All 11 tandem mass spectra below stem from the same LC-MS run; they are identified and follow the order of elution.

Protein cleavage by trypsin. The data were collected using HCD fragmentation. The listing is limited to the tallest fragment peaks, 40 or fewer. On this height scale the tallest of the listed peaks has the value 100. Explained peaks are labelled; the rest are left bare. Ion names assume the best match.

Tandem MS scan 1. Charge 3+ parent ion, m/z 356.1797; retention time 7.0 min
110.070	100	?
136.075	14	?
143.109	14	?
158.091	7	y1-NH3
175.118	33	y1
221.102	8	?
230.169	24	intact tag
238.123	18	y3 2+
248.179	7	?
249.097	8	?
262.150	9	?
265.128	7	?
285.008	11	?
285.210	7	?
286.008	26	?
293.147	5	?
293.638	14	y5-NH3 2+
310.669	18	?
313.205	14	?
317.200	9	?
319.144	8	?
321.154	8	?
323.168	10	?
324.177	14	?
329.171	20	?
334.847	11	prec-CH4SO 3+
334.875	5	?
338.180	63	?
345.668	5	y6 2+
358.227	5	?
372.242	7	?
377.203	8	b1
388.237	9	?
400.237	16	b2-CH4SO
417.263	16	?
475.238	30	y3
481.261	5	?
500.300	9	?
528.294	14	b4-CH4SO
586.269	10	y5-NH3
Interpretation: [+229.1629]-M[+15.9949]SAGNWR
Conf.: probable, 90%
Calculated monoisotopic mass: 1065.5229 Da; Backbone bonds with an ion: 3 of 6; Neutral mass: 1065.517 Da

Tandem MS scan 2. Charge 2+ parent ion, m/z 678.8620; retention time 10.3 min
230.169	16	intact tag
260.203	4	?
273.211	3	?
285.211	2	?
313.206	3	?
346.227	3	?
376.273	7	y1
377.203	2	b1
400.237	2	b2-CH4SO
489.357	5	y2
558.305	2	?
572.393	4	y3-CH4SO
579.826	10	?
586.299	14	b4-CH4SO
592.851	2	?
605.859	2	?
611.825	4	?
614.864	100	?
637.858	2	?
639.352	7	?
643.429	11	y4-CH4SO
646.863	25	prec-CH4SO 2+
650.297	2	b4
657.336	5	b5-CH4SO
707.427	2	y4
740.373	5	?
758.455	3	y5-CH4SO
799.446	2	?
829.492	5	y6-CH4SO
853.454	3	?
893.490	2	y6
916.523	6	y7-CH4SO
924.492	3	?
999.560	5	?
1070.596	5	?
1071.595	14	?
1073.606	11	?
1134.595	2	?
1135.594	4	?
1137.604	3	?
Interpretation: [+229.1629]-M[+15.9949]SADAM[+15.9949]LK[+229.1629]
Conf.: probable, 90%
Calculated monoisotopic mass: 1355.7195 Da; Backbone bonds with an ion: 5 of 7; Neutral mass: 1355.709 Da

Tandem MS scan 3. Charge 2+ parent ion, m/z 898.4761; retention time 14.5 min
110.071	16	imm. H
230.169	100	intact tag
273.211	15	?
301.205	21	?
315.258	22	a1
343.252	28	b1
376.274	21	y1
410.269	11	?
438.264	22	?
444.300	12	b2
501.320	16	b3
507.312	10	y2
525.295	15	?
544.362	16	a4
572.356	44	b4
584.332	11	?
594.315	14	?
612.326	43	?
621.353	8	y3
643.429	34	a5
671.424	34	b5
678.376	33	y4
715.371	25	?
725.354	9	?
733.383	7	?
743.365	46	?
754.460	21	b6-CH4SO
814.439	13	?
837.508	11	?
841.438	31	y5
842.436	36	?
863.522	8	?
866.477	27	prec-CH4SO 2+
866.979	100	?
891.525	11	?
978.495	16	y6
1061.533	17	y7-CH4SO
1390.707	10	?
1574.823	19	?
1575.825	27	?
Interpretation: [+229.1629]-LTGAVM[+15.9949]HYGNMK[+229.1629]
Conf.: secure, 99%
Calculated monoisotopic mass: 1794.9526 Da; Backbone bonds with an ion: 11 of 11; Neutral mass: 1794.938 Da

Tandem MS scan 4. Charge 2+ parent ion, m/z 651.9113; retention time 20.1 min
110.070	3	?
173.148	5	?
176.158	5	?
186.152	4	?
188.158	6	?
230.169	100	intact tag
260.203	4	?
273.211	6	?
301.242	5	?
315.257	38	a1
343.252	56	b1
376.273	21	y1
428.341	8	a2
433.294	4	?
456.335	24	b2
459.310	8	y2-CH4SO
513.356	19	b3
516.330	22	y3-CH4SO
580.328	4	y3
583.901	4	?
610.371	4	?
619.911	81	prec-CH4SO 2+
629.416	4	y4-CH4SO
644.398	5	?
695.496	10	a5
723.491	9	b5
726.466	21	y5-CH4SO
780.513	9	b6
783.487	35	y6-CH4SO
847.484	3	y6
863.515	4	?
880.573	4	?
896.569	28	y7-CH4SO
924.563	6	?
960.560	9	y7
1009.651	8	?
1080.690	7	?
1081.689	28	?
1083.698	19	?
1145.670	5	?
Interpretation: [+229.1629]-LLGPLGM[+15.9949]K[+229.1629]
Conf.: secure, 99%
Calculated monoisotopic mass: 1301.8147 Da; Backbone bonds with an ion: 6 of 7; Neutral mass: 1301.808 Da

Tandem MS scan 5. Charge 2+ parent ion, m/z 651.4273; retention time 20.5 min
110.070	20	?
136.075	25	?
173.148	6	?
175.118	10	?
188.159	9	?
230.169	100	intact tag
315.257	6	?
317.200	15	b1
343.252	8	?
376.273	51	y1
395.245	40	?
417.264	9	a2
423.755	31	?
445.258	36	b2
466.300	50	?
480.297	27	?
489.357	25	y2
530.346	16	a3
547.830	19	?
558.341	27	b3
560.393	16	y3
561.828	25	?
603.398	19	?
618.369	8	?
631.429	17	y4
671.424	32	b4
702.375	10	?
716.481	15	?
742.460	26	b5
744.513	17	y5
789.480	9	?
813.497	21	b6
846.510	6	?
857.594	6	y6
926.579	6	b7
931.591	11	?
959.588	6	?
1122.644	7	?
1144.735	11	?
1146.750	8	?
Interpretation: [+229.1629]-SQILAALK[+229.1629]
Conf.: secure, 99%
Calculated monoisotopic mass: 1300.8484 Da; Backbone bonds with an ion: 7 of 7; Neutral mass: 1300.840 Da

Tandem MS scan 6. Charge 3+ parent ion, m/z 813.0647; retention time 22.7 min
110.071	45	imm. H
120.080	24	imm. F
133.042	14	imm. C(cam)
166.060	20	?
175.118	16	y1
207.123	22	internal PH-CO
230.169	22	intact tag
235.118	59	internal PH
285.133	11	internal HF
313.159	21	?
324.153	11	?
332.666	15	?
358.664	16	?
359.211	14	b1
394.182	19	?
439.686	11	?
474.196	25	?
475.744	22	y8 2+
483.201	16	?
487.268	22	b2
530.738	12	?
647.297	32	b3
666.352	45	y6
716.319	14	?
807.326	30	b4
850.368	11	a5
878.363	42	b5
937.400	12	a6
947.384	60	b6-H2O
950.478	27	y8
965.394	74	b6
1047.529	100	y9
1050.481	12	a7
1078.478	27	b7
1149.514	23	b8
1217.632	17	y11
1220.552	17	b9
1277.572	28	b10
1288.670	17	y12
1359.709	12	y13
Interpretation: [+229.1629]-EQC[+57.0215]C[+57.0215]ASLAAGLPHFSSGLFR
Conf.: secure, 99%
Calculated monoisotopic mass: 2436.1881 Da; Backbone bonds with an ion: 14 of 19; Neutral mass: 2436.172 Da

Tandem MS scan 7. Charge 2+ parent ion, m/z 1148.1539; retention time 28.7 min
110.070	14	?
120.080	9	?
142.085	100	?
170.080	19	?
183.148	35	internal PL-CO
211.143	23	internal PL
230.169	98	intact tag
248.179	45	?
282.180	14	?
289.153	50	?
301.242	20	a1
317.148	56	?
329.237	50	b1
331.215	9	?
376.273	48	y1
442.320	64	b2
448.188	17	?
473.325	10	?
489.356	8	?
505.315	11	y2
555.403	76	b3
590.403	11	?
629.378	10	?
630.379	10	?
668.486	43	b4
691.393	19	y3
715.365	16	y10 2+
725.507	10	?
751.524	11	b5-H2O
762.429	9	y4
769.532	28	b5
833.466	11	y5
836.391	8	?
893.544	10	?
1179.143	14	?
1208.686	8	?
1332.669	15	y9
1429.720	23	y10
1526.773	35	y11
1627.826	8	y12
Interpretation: [+229.1629]-VILITPPPLC[+57.0215]EAAWEK[+229.1629]
Conf.: secure, 99%
Calculated monoisotopic mass: 2294.3114 Da; Backbone bonds with an ion: 12 of 15; Neutral mass: 2294.293 Da

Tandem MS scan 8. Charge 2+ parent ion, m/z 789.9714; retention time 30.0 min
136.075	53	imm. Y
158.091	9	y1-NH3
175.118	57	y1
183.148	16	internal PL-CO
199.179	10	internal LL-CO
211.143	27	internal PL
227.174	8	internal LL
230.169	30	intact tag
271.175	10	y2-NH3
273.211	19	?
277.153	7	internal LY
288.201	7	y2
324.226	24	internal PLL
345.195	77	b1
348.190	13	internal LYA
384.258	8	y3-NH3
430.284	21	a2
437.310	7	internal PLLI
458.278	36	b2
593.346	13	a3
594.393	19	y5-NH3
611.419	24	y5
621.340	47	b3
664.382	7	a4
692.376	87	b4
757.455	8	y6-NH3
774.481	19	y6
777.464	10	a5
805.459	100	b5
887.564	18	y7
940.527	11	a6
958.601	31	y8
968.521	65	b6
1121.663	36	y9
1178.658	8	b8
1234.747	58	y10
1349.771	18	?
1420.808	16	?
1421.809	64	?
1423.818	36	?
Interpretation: [+229.1629]-DLYALYPLLIR
Conf.: secure, 99%
Calculated monoisotopic mass: 1577.9384 Da; Backbone bonds with an ion: 9 of 10; Neutral mass: 1577.928 Da

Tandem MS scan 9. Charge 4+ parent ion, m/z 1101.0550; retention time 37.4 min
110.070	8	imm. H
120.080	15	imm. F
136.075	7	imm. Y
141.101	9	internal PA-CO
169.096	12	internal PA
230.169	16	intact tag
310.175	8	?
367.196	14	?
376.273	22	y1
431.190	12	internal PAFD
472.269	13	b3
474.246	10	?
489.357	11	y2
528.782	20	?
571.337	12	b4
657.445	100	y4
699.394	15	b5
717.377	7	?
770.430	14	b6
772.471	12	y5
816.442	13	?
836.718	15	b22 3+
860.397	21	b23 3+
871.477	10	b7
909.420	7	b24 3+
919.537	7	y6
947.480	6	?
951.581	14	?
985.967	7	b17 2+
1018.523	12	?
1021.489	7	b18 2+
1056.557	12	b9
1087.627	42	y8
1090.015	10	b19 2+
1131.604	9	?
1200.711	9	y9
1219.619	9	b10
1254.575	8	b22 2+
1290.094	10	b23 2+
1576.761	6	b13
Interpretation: [+229.1629]-GGQVQATQGYLEDEHAGAHAEEAFFNTILPAFDPALK[+229.1629]
Conf.: secure, 99%
Calculated monoisotopic mass: 4400.2119 Da; Backbone bonds with an ion: 21 of 36; Neutral mass: 4400.191 Da

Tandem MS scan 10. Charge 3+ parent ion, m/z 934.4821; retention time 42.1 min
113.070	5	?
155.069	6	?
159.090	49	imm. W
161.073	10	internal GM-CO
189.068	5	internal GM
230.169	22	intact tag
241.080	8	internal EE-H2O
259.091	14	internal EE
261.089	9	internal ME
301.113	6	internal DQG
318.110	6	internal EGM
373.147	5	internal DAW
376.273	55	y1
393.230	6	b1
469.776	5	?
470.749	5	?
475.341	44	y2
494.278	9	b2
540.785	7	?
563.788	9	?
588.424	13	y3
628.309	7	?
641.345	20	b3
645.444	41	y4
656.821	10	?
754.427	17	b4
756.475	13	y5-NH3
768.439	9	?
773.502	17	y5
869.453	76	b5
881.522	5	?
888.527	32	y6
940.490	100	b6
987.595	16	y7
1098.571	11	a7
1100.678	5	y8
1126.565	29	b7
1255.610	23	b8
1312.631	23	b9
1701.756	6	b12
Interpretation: [+229.1629]-YTFLDAWEGMEELVDQGLVK[+229.1629]
Conf.: secure, 99%
Calculated monoisotopic mass: 2800.4399 Da; Backbone bonds with an ion: 17 of 19; Neutral mass: 2800.424 Da

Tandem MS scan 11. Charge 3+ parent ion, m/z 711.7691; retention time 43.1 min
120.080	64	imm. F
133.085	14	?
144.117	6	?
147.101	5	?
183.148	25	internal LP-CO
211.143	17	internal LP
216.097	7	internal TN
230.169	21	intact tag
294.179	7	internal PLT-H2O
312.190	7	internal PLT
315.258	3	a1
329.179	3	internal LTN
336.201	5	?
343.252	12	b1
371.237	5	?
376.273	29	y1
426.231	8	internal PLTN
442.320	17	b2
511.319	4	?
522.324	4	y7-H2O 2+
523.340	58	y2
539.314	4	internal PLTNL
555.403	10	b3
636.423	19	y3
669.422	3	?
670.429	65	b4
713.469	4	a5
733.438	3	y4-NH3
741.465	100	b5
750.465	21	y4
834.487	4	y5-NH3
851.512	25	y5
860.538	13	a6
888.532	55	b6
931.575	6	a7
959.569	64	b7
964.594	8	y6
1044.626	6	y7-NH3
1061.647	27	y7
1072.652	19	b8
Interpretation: [+229.1629]-LVLDAFALPLTNLFK[+229.1629]
Conf.: secure, 99%
Calculated monoisotopic mass: 2132.3015 Da; Backbone bonds with an ion: 14 of 14; Neutral mass: 2132.285 Da